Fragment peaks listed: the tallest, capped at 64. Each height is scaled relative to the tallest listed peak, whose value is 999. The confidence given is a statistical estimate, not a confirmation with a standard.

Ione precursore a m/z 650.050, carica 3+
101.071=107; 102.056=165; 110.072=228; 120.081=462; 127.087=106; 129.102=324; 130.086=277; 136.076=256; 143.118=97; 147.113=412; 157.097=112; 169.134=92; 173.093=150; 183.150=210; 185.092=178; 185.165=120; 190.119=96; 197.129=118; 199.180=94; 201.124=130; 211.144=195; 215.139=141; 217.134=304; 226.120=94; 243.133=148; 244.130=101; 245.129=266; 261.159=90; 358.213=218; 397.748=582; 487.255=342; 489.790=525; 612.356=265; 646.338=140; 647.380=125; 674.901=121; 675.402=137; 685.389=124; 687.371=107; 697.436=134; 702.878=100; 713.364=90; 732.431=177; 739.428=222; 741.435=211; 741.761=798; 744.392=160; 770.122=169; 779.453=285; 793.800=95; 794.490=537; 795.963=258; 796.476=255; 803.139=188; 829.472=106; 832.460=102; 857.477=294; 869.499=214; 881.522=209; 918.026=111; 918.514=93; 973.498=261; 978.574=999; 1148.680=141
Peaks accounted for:
147.113	y1 +K
697.436	y6
794.490	y7 +P
397.748	y7++
881.522	y8 +S
978.574	y9 +P
489.790	y9++
1148.680	y11 +GL
674.901	y13++ +SL
739.428	y14++ +E
795.963	y15++ +L
869.499	y16++ +F
918.026	y17++ +P
612.356	y17+++
211.144	b2 +IP
358.213	b3 +F
687.371	b6 +LES
857.477	b8 +LG
129.102	y1-H2O
130.086	y1-NH3
183.150	a2
157.097	int PS-CO
169.134	int PV-CO
185.092	int PS
197.129	int PV
201.124	int SL
215.139	int LE-CO
217.134	int PF-CO
243.133	int LE
245.129	int PF
261.159	int FL
487.255	int PFLE
102.056	Imm-E
120.081	Imm-F
675.402	y13++ M+1
Interpretation: IPFLESLGLPSPPRTPVK
Posterior probability: 99%
Modifications: none | Calculated monoisotopic mass: 1947.1193 Da | Explained intensity: 65% | Order not fixed by the main ion series: P13-V17

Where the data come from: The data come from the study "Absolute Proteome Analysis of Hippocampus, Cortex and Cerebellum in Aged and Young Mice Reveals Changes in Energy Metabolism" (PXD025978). Derived from Mus musculus. Experimental condition: strain: C57BL/10J; extract: SDS lysate, MED FASP LysC and trypsin digest. Digestion protease: trypsin. Recorded with HCD fragmentation (instrument: Q Exactive HF).